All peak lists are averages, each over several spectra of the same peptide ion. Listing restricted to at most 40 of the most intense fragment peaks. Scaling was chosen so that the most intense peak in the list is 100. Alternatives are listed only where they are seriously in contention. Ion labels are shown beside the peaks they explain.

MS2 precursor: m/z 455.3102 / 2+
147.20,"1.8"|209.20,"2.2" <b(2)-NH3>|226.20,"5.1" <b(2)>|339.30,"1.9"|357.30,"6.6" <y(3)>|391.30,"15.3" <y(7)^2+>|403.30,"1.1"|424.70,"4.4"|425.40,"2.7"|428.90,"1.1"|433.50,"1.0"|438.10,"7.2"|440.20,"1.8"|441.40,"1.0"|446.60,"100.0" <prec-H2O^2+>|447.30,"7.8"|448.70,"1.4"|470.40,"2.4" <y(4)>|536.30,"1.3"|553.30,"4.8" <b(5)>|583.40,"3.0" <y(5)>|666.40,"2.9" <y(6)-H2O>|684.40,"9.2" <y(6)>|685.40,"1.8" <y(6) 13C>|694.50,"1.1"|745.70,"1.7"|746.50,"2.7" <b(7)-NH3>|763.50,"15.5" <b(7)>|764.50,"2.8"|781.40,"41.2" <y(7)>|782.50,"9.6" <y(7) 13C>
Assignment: KPTLLPLK (confident, 99%)
Modified residues: none
Share of listed intensity explained: 85%
Cleavages seen: 6 of 7
Residues whose order the peaks leave open: P6-L7

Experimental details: The origin of the sample is Schizosaccharomyces pombe. Fragmentation used: CID. Expect fragment mass errors of up to 0.5 m/z.